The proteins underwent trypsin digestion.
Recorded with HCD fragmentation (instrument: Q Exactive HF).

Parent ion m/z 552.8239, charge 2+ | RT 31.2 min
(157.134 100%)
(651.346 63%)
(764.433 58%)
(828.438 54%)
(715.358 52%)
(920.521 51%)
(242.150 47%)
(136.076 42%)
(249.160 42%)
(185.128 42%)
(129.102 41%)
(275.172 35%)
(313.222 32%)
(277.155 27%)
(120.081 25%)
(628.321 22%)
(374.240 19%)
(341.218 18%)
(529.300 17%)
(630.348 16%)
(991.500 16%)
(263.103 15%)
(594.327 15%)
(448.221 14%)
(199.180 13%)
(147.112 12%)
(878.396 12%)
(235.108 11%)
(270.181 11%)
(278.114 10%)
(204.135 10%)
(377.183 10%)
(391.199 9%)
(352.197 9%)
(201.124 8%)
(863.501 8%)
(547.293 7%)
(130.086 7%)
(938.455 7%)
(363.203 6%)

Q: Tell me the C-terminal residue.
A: K, that is, lysine.

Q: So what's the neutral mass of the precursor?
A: In daltons, 1103.633, from (m/z − 1.00728) × 2.

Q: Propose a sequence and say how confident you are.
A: AIGVIGGYVAGK
Match probability: 99%

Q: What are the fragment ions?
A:
y1-H2O: 129.102
y1-NH3: 130.086
imm(Y): 136.076
y1: 147.112
a2: 157.134
b2: 185.128
y2: 204.135
b3: 242.150
internal IGV: 270.181
y3: 275.172
internal GGY: 278.114
a4: 313.222
b4: 341.218
y4: 374.240
internal GGYV: 377.183
internal IGGY: 391.199
y6: 594.327
y7: 651.346
y8: 764.433
y9: 863.501
y10: 920.521

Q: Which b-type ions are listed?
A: b2, b3 and b4.

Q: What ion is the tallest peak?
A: Peak m/z 157.134 -> a2: the first 2 residues (AI), charge 1+, minus CO.